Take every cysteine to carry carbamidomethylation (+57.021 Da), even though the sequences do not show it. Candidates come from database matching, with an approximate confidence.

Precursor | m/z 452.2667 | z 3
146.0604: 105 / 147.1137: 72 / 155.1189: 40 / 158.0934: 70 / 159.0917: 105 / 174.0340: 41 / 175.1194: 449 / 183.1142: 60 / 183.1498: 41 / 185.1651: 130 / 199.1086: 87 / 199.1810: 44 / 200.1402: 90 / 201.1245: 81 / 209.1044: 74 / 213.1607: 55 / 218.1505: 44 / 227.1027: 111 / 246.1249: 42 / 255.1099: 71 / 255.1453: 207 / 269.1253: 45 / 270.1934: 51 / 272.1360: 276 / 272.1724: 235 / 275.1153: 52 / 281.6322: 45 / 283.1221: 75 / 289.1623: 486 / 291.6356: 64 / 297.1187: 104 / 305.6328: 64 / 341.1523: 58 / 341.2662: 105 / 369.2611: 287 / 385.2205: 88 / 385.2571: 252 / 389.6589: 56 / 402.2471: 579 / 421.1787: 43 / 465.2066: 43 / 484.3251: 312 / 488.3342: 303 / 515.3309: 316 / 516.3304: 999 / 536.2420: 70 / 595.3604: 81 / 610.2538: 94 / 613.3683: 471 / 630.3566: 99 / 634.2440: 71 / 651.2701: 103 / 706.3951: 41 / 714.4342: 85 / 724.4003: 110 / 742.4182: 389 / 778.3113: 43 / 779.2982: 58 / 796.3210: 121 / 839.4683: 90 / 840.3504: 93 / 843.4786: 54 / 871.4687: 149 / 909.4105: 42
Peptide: RLVFPEEVLPR (high, 99%)
Molecular formula: C63H103N17O16
Calculated mass: 1353.7769 Da
Mass error: +1.0 ppm
Matched intensity: 48%
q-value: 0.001
Protein: Photosystem II D2 protein (psbD, P06007)
Position in protein: 338-348
Observed mass: 1353.778 Da
Residues whose order the peaks leave open: R1-L2, P5-E6
Identified fragments:
ion	m/z
y1-NH3	158.09
y1	175.12
internal LV-CO	185.17
internal PE-CO	199.11
internal LV	213.16
internal PE	227.10
y2-NH3	255.15
b2	270.19
y2	272.17
a3	341.27
b3	369.26
y3	385.26
y4	484.33
a4	488.33
b4	516.33
y5	613.37
y7	839.47
a7	843.48
b7	871.47

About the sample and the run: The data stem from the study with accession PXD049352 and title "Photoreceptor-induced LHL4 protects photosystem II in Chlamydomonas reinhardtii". This sample is of Chlamydomonas reinhardtii origin. Proteolysis: trypsin. Measured on Orbitrap Exploris 480.